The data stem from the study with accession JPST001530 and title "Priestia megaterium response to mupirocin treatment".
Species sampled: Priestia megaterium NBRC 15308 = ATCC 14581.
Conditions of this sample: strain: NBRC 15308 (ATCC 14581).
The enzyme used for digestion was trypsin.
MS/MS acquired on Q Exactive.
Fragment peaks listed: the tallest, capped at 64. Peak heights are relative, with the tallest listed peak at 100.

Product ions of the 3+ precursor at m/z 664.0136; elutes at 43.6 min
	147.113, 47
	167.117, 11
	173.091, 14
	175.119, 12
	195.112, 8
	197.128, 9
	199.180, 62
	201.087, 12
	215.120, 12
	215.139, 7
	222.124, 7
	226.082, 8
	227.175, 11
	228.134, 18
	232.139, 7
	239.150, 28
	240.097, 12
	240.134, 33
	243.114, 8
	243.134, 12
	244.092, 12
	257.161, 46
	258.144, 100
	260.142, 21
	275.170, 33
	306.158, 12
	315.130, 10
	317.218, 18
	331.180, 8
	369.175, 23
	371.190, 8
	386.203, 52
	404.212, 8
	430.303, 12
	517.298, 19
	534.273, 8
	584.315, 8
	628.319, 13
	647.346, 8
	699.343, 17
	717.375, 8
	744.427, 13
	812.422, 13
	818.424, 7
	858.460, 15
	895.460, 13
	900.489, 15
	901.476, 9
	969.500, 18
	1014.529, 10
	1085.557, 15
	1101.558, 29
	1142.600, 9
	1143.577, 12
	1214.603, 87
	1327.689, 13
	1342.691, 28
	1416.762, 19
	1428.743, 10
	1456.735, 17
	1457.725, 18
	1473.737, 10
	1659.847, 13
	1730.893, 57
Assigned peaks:
* 147.113 = y1+
* 275.170 = y2+
* 404.212 = y3+
* 517.298 = y4+
* 717.375 = y6+
* 818.424 = y7+
* 1416.762 = y12+
* 1659.847 = y14+
* 1730.893 = y15+
* 260.142 = b2+
* 331.180 = b3+
* 1473.737 = b13+
* 257.161 = y2-H2O+
* 258.144 = y2-NH3+
* 386.203 = y3-H2O+
* 243.114 = b2-NH3+
* 315.130 = int(ANE)
* 371.190 = int(IEQ)
Rank 1: MKANEIRDLTTAEIEQK
Probability correct: 65%
Alternative assignments: MKANELRDLTTAEIEQK (confidence 35%)
Neutral mass: 1989.019 Da